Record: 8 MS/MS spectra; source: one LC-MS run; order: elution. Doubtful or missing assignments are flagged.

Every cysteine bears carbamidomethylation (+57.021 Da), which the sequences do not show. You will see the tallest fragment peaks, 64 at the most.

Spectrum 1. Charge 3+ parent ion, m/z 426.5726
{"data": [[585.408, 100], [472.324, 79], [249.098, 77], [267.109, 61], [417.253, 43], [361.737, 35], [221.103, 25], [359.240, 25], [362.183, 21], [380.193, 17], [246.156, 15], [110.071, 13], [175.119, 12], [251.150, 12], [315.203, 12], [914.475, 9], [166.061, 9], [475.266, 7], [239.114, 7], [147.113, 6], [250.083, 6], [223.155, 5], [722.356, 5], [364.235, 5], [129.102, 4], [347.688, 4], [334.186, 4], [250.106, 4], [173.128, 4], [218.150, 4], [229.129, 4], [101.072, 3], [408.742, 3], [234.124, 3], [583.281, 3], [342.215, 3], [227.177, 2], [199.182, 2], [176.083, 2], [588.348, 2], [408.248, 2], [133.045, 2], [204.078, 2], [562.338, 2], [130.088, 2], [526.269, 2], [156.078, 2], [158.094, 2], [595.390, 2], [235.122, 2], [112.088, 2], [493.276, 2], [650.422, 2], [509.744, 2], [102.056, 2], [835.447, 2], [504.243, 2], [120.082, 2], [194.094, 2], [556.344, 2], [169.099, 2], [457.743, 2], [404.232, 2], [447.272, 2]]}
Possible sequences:
1) ILHPTCIQPAK | strong, 90%
Mods: only the fixed ones
Cleavages seen: 8 of 10
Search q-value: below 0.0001
Residues whose order the peaks leave open: P4-T5
Matched peaks:
| m/z | ion |
|---|---|
| 101.072 | imm(Q) |
| 110.071 | imm(H) |
| 129.102 | y1-H2O+ |
| 130.088 | y1-NH3+ |
| 133.045 | imm(C(cam)) |
| 147.113 | y1+ |
| 199.182 | a2+ |
| 218.150 | y2+ |
| 227.177 | b2+ |
| 315.203 | y3+ |
| 364.235 | b3+ |
| 457.743 | y8++ |
| 526.269 | y9++ |
| 556.344 | y5+ |
| 562.338 | b5+ |
| 835.447 | b7+ |
| 914.475 | y8+ |
Probable second peptide in the scan: EHILLAR [z=2] - y1+ 175.119, y2+ 246.156, b2+ 267.109, y3+ 359.240, b3+ 380.193, y4+ 472.324, b4+ 493.276, y5+ 585.408

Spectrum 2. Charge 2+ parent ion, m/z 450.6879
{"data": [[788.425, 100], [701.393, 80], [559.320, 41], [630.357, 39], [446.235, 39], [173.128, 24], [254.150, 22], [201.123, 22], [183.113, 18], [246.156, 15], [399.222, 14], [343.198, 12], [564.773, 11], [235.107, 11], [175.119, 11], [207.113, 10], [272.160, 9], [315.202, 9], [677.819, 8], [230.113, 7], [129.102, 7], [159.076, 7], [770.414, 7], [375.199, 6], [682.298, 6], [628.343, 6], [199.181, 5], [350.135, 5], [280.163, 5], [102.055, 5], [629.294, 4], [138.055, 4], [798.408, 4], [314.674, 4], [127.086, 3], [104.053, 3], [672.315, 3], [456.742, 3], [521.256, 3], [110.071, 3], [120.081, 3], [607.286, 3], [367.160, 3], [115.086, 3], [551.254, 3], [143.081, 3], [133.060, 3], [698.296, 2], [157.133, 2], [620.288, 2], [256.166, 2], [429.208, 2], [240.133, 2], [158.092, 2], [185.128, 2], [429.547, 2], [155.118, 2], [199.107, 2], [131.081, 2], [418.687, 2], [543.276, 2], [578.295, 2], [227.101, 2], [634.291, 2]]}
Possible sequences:
1) AMM[Oxidation]DNFR | moderate, 70%
2) AM[Oxidation]MDNFR | very weak, 20%
Positional isomers that this scan does not fully resolve.
Matched peaks for the first candidate:
| m/z | ion |
|---|---|
| 104.053 | imm(M) |
| 120.081 | imm(F) |
| 158.092 | y1-NH3+ |
| 175.119 | y1+ |
| 418.687 | precursor-CH4SO++ |
| 551.254 | y4+ |
| 634.291 | y5-CH4SO+ |
| 698.296 | y5+ |
Probable second peptide in the scan: ISAAIAEAR [z=2] - b2+ 201.123, y2+ 246.156, b3+ 272.160, b4+ 343.198, y3+ 375.199, y4+ 446.235, y5+ 559.320, y6+ 630.357, y7+ 701.393, y8+ 788.425

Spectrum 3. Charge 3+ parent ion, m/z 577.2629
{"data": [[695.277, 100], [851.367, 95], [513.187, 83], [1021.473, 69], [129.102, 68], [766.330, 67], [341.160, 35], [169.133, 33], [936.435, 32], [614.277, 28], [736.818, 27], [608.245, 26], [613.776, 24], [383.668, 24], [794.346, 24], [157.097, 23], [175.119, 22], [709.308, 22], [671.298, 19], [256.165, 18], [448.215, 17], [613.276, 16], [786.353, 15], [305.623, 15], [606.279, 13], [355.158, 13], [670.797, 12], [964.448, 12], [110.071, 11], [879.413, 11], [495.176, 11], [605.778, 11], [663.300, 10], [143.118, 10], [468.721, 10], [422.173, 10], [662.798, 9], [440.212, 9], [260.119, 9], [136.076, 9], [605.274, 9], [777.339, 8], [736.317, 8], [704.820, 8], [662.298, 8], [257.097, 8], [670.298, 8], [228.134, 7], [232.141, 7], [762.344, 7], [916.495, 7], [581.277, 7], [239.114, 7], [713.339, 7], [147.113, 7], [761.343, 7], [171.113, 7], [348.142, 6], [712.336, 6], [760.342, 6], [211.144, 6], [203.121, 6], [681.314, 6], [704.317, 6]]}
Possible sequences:
1) HGASCPVGLGVSCSADR | very strong, 99%
Mods: only the fixed ones
Cleavages seen: 10 of 16
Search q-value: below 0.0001
Residues whose order the peaks leave open: H1-C5, S14-D16
Matched peaks:
| m/z | ion |
|---|---|
| 110.071 | imm(H) |
| 129.102 | internal VG-CO |
| 143.118 | internal GL-CO |
| 157.097 | internal VG |
| 171.113 | internal GL |
| 175.119 | y1+ |
| 228.134 | internal GLG |
| 257.097 | b5++ |
| 305.623 | b6++ |
| 348.142 | y6++ |
| 355.158 | b7++ |
| 383.668 | b8++ |
| 440.212 | b9++ |
| 448.215 | y4+ |
| 468.721 | b10++ |
| 495.176 | b5-H2O+ |
| 513.187 | b5+ |
| 608.245 | y5+ |
| 681.314 | a7+ |
| 695.277 | y6+ |
| 709.308 | b7+ |
| 766.330 | b8+ |
| 794.346 | y7+ |
| 851.367 | y8+ |
| 879.413 | b9+ |
| 936.435 | b10+ |
| 964.448 | y9+ |
| 1021.473 | y10+ |

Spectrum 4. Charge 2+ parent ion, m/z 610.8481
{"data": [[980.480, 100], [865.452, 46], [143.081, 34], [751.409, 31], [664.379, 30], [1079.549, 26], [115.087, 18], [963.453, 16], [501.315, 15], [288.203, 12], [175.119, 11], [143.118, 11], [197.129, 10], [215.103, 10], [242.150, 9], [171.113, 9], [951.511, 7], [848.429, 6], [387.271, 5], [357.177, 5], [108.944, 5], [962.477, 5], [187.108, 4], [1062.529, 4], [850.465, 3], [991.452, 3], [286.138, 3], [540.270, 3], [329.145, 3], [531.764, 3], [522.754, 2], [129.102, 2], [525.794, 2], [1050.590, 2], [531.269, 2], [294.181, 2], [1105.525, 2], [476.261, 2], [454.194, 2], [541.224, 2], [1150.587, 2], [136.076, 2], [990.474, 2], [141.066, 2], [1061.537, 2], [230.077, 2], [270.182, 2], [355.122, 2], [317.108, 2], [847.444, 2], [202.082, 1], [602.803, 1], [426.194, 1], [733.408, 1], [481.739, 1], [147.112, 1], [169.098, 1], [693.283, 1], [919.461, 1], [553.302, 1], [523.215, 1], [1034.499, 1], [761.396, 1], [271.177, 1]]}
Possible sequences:
1) GLVTGEIKEFK | strong, 90%
Mods: none
Cleavages seen: 5 of 10
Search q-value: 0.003
Residues whose order the peaks leave open: G1-L2, G5-E9
Matched peaks:
| m/z | ion |
|---|---|
| 129.102 | y1-H2O+ |
| 143.118 | a2+ |
| 147.112 | y1+ |
| 171.113 | b2+ |
| 270.182 | b3+ |
| 294.181 | y2+ |
| 476.261 | y8++ |
| 525.794 | y9++ |
| 850.465 | y7+ |
| 951.511 | y8+ |
| 1050.590 | y9+ |
Probable second peptide in the scan: AAVDNSYNVLR [z=2] - b2+ 143.081, y1+ 175.119, b3+ 242.150, y2+ 288.203, b4+ 357.177, y3+ 387.271, y4+ 501.315, y5+ 664.379, y6+ 751.409, y7+ 865.452, y8+ 980.480, y9+ 1079.549, y10+ 1150.587

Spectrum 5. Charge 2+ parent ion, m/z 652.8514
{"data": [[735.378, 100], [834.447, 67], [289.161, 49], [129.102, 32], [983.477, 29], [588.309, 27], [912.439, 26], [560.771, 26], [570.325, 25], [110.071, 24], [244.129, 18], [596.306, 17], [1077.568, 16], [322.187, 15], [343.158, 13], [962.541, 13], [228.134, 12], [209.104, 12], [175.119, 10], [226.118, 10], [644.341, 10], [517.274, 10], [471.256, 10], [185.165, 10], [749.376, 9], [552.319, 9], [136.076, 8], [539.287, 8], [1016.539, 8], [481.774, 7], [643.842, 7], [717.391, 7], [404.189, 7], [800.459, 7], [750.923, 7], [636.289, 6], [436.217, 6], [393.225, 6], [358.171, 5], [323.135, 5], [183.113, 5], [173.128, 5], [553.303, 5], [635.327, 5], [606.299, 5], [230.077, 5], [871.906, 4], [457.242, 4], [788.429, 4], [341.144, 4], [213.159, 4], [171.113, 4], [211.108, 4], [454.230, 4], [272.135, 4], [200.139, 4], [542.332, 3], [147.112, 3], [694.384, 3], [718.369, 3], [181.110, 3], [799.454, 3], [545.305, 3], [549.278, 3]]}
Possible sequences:
1) LNDKVFALDNR | very strong, 99%
Mods: none
Cleavages seen: 10 of 10
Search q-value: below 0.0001
Residues whose order the peaks leave open: none
Matched peaks:
| m/z | ion |
|---|---|
| 175.119 | y1+ |
| 200.139 | a2+ |
| 211.108 | b2-NH3+ |
| 228.134 | b2+ |
| 230.077 | internal ND |
| 244.129 | internal DK |
| 272.135 | y2-NH3+ |
| 289.161 | y2+ |
| 343.158 | b3+ |
| 358.171 | internal NDK |
| 404.189 | y3+ |
| 454.230 | b4-NH3+ |
| 457.242 | internal NDKV |
| 471.256 | b4+ |
| 481.774 | y8++ |
| 517.274 | y4+ |
| 539.287 | y9++ |
| 542.332 | a5+ |
| 552.319 | b5-H2O+ |
| 553.303 | b5-NH3+ |
| 570.325 | b5+ |
| 588.309 | y5+ |
| 596.306 | y10++ |
| 643.842 | precursor-H2O++ |
| 644.341 | precursor-NH3++ |
| 717.391 | b6+ |
| 735.378 | y6+ |
| 788.429 | b7+ |
| 834.447 | y7+ |
| 962.541 | y8+ |
| 1016.539 | b9+ |
| 1077.568 | y9+ |

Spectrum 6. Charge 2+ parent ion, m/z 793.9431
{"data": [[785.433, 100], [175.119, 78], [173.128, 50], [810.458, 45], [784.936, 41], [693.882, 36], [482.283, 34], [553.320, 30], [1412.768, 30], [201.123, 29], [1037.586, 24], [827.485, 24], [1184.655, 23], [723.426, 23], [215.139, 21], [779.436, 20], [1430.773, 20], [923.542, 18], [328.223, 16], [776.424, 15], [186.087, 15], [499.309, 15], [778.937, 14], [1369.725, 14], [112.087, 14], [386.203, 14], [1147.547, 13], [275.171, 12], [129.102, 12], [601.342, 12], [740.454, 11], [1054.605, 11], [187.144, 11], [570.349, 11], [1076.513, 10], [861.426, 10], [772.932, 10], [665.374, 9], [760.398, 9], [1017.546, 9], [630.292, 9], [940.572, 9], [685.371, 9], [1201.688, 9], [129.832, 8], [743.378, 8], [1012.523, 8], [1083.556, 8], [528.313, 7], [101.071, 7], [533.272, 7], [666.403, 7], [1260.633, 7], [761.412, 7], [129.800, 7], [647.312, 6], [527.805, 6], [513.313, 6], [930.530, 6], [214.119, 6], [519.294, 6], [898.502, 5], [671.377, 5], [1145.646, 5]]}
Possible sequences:
1) SIGQFNLSGIAPARR | very strong, 99%
Mods: none
Cleavages seen: 10 of 14
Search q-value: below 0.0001
Residues whose order the peaks leave open: S1-I2, G9-I10, P12-R14
Matched peaks:
| m/z | ion |
|---|---|
| 101.071 | imm(Q) |
| 112.087 | imm(R-NH3) |
| 173.128 | a2+ |
| 175.119 | y1+ |
| 186.087 | internal GQ |
| 201.123 | b2+ |
| 386.203 | b4+ |
| 482.283 | y4-NH3+ |
| 499.309 | y4+ |
| 519.294 | y10-NH3++ |
| 527.805 | y10++ |
| 533.272 | b5+ |
| 553.320 | y5-NH3+ |
| 570.349 | y5+ |
| 601.342 | y11++ |
| 630.292 | b6-NH3+ |
| 647.312 | b6+ |
| 665.374 | y12++ |
| 666.403 | y6-NH3+ |
| 685.371 | y13-NH3++ |
| 693.882 | y13++ |
| 723.426 | y7-NH3+ |
| 740.454 | y7+ |
| 743.378 | b7-NH3+ |
| 760.398 | b7+ |
| 784.936 | precursor-H2O++ |
| 785.433 | precursor-NH3++ |
| 810.458 | y8-NH3+ |
| 827.485 | y8+ |
| 923.542 | y9-NH3+ |
| 940.572 | y9+ |
| 1017.546 | b10+ |
| 1037.586 | y10-NH3+ |
| 1054.605 | y10+ |
| 1184.655 | y11-NH3+ |
| 1201.688 | y11+ |
| 1369.725 | y13-NH3+ |
| 1412.768 | b14+ |
Probable second peptide in the scan: TIIIANTSNM[Oxidation]PVAAR [z=2] - b2+ 215.139, b3+ 328.223, y5+ 513.313, y8+ 861.426, y10+ 1076.513, y11+ 1147.547, y12+ 1260.633

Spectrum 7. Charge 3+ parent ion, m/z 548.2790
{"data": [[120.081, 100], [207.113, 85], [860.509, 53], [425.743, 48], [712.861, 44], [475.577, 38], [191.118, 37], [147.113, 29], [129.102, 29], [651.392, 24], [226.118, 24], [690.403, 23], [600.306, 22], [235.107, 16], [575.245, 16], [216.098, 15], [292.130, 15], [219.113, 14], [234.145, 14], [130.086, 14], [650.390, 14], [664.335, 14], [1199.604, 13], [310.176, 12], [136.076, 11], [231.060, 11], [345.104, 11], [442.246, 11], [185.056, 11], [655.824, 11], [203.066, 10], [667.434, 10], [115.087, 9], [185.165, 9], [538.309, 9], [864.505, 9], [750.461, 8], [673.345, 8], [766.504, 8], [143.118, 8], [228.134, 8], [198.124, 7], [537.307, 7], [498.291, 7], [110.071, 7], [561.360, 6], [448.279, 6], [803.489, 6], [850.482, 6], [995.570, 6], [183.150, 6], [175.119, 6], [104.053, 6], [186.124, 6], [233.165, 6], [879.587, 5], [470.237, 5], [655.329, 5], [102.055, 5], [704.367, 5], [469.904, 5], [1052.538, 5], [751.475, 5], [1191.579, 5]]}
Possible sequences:
1) FAPQFSDVRDFVSK | very strong, 99%
Mods: none
Cleavages seen: 7 of 13
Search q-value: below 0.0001
Residues whose order the peaks leave open: F1-A2, S6-D7, V8-V12
Matched peaks:
| m/z | ion |
|---|---|
| 120.081 | imm(F) |
| 129.102 | y1-H2O+ |
| 130.086 | y1-NH3+ |
| 147.113 | y1+ |
| 191.118 | a2+ |
| 219.113 | b2+ |
| 234.145 | y2+ |
| 425.743 | y7++ |
| 475.577 | y12+++ |
| 575.245 | internal PQFSD |
| 600.306 | y10++ |
| 655.329 | y11-H2O++ |
| 664.335 | y11++ |
| 712.861 | y12++ |
| 850.482 | y7+ |
| 1052.538 | y9+ |
| 1199.604 | y10+ |
Probable second peptide in the scan: SFGIEISTIK [z=2] - b2+ 235.107, b3+ 292.130, y4+ 448.279, y5+ 561.360, y6+ 690.403, y7+ 803.489, y8+ 860.509

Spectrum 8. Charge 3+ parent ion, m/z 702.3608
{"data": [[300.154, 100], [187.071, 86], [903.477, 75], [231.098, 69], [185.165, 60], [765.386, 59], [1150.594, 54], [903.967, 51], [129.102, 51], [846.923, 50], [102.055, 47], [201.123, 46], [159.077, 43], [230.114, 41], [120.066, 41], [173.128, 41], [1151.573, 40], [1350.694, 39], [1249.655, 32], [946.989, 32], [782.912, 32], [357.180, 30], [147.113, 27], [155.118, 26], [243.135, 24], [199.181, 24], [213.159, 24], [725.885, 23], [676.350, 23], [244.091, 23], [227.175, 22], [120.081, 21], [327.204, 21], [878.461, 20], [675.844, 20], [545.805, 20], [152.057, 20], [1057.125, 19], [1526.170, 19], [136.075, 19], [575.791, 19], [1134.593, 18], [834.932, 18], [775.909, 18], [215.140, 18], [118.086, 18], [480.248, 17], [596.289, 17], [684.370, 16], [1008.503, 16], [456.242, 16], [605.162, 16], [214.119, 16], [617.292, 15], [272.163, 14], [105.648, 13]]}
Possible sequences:
1) DALLENVTVAADGKIDFADK | strong, 90%
Mods: none
Cleavages seen: 9 of 19
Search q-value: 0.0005
Residues whose order the peaks leave open: D1-A2, E5-V7, D12-D16, F17-D19
Matched peaks:
| m/z | ion |
|---|---|
| 102.055 | imm(E) |
| 120.081 | imm(F) |
| 129.102 | y1-H2O+ |
| 147.113 | y1+ |
| 159.077 | a2+ |
| 187.071 | b2+ |
| 244.091 | internal ADG |
| 272.163 | a3+ |
| 300.154 | b3+ |
| 357.180 | internal LEN |
| 480.248 | y4+ |
| 575.791 | y11++ |
| 675.844 | y13++ |
| 676.350 | y13++ iso1 |
| 846.923 | y16++ |
| 878.461 | b17-NH3++ |
| 903.477 | y17++ |
| 1008.503 | y9+ |
| 1150.594 | y11+ |
| 1249.655 | y12+ |
| 1350.694 | y13+ |

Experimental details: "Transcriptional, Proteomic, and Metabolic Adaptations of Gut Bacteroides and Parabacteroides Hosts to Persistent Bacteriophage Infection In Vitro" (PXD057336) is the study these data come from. The peptides come from proteins digested with trypsin. Fragmentation: HCD; instrument: Orbitrap Exploris 480.